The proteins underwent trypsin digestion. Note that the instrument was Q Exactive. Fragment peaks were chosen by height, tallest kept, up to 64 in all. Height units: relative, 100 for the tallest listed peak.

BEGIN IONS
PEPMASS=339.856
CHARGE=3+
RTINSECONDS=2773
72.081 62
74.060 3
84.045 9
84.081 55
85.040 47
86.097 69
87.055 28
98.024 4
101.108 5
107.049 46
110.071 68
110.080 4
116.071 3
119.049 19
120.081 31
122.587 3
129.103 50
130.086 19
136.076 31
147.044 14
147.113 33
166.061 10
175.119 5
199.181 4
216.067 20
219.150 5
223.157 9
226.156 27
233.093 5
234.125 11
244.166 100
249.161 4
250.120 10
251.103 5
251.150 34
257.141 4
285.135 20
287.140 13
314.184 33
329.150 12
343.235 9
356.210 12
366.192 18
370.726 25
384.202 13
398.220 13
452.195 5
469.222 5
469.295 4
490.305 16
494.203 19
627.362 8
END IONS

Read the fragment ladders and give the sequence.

In neutral form, the 3+ precursor at m/z 339.856 has a mass of 1016.546 Da.

y series, read from the C-terminus, beginning at water plus a proton (19.018):
y1 147.113: +128.095 = K
y2 244.166: +97.053 = P
y3 343.235: +99.069 = V
y4 490.305: +147.070 = F
y5 627.362: +137.057 = H
The gap from the last y ion to the whole peptide (MH+) is 390.19, which corresponds to a gap of unknown composition

Combined: (390.19 Da)HFVPK. These steps give only the mass of each gap.

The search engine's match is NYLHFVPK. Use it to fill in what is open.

The gap of 390.19 is NYL, calculated 390.190.
Peptide mass: 1016.544 Da (calculated).

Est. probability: 0.99
Marked peaks: 72.081 is Imm-V, 74.060 is y1²⁺, 84.081 is Imm-K-NH3, 86.097 is Imm-L/I, 87.055 is a1, 101.108 is Imm-K, 110.071 is Imm-H, 120.081 is Imm-F, 122.587 is y2²⁺, 129.103 is y1-H2O, 130.086 is y1-NH3, 136.076 is Imm-Y, 147.113 is y1, 223.157 is int. LH-CO, 226.156 is y2-H2O, 244.166 is y2, 250.120 is a2, 251.150 is int. LH, 257.141 is int. HF-CO, 285.135 is int. HF, 314.184 is y5²⁺, 343.235 is y3, 370.726 is y6²⁺, 384.202 is int. HFV, 398.220 is int. LHF, 490.305 is y4, 627.362 is y5